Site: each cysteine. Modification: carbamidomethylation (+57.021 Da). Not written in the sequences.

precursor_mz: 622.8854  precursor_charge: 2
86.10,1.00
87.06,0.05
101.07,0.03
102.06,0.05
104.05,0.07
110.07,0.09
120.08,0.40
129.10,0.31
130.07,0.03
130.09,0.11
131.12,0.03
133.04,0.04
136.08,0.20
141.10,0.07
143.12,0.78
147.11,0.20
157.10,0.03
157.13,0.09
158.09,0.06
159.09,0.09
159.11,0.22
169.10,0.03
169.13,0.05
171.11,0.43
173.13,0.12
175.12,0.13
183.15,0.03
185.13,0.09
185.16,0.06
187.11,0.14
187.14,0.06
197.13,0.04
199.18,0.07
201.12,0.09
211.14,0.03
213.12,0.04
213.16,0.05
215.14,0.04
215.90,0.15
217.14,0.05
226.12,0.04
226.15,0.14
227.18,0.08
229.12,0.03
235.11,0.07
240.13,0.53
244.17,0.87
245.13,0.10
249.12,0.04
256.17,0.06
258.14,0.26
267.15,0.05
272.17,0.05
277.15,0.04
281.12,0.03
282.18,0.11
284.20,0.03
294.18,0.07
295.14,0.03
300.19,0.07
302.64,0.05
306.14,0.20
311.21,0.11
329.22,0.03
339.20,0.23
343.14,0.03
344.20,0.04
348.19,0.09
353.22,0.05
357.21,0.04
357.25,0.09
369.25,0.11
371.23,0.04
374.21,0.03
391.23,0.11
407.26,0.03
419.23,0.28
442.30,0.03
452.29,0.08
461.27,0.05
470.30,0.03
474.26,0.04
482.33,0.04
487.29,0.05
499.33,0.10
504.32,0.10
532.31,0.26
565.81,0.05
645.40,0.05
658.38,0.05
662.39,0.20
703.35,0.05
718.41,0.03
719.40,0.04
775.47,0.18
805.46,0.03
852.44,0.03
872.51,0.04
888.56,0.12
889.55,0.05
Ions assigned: 86.10 = imm. L/I; 129.10 = y_1-H2O; 130.09 = y_1-NH3; 136.08 = imm. Y; 143.12 = a_2; 147.11 = y_1; 157.13 = internal AI-CO; 159.11 = internal SV-CO; 169.10 = internal SV-H2O; 171.11 = b_2; 173.13 = internal LS-CO; 183.15 = internal IP-CO; 185.13 = internal AI; 185.16 = internal VL-CO; 187.11 = internal SV; 199.18 = internal LL-CO; 201.12 = internal LS; 211.14 = internal IP; 213.16 = internal VL; 226.15 = y_2-H2O; 227.18 = internal LL; 235.11 = internal YA; 240.13 = b_3-H2O; 244.17 = y_2; 256.17 = internal AAI; 258.14 = b_3; 277.15 = internal LY; 282.18 = internal AIP; 300.19 = internal LSV; 306.14 = internal YAA; 329.22 = a_4; 339.20 = b_4-H2O; 348.19 = internal LYA; 353.22 = internal AAIP; 357.21 = b_4; 357.25 = y_3; 419.23 = internal LYAA; 442.30 = a_5; 452.29 = b_5-H2O; 461.27 = internal LLYA; 470.30 = b_5; 499.33 = y_5; 662.39 = y_6; 775.47 = y_7; 888.56 = y_8
Possible identities: {"GLSVLLYAAIPK": "firm, 99%"}
PTMs: none; Backbone bonds with an ion: 9 of 11; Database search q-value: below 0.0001; From protein: Citrate transport protein (EmuJ_000902600, A0A068YA31); Precursor neutral mass: 1243.756 Da; Stretches of unproven order: G1-L2

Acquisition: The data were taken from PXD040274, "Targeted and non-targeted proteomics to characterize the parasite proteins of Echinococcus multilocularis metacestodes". organism=Echinococcus multilocularis. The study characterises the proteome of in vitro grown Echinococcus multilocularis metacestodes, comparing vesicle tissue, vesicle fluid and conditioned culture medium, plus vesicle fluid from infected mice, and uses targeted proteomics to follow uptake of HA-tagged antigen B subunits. Experimental condition: material: metacestode vesicle tissue; method: nanoLC C18, Q Exactive, data-dependent label-free. Digestion of the proteins employed trypsin. Precursor fragmentation: HCD.